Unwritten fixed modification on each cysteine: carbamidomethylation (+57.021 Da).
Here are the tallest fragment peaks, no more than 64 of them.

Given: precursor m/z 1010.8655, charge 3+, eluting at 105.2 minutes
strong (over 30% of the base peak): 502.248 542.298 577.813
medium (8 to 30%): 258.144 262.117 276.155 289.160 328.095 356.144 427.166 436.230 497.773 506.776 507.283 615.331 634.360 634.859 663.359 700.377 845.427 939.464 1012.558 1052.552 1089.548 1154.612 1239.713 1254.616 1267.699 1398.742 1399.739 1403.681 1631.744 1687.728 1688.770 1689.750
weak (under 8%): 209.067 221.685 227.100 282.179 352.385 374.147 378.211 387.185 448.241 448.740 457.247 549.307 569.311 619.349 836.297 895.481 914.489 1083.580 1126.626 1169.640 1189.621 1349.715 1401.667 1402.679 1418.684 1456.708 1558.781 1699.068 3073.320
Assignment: RTALQNAASVAALMLTTEVMITEIPEEK (good)
Mods: none; Formula: C130H224N34O44S2; Precursor error: -1.0 ppm; Intensity explained: 65%; Backbone bonds with an ion: 13 of 27; Observed mass: 3029.575 Da; Order not fixed by the main ion series: R1-A7, A8-S9, L15-T16, T17-V19, M20-I21, T22-E23, P25-E26, E27-K28
Ions assigned:
ion	m/z
int(PE)	227.100
y2-H2O	258.144
y2	276.155
int(PEE)	356.144
b7²⁺	378.211
y3-H2O	387.185
b9-H2O²⁺	448.241
b9-NH3²⁺	448.740
b9²⁺	457.247
b10-H2O²⁺	497.773
y4	502.248
b10²⁺	506.776
b11²⁺	542.298
b12-NH3²⁺	569.311
b12²⁺	577.813
y5	615.331
b13²⁺	634.360
b13²⁺ iso1	634.859
y7	845.427
b9-H2O	895.481
b10	1012.558
b11	1083.580
y9	1089.548
a12	1126.626
b12	1154.612
a13	1239.713
b13	1267.699
b14	1398.742
b14 iso1	1399.739
y12-NH3	1401.667
y12-NH3 iso1	1402.679
y12-NH3 iso2	1403.681
y12	1418.684

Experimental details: Sample organism: Nitrospira moscoviensis. Protease: trypsin. The instrument was Q Exactive.